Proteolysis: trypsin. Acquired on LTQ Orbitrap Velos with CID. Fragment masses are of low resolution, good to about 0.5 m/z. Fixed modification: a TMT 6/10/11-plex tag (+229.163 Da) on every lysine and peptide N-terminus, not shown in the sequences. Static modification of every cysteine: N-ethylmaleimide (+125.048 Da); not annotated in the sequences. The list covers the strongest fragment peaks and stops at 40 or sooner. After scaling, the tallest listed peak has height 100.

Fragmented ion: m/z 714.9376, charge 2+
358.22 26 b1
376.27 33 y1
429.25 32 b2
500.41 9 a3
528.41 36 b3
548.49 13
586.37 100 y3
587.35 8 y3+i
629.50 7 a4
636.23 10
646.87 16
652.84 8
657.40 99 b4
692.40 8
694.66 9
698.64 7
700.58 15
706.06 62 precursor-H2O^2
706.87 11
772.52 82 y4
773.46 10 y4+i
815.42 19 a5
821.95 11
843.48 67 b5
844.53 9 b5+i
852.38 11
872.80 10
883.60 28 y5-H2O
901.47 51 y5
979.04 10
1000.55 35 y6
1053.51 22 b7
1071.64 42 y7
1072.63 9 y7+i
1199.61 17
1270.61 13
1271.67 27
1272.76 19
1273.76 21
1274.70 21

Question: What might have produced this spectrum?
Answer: QAVEWPLK (prob. 99%)

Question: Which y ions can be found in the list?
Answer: y1, y3, y4, y5, y6 and y7.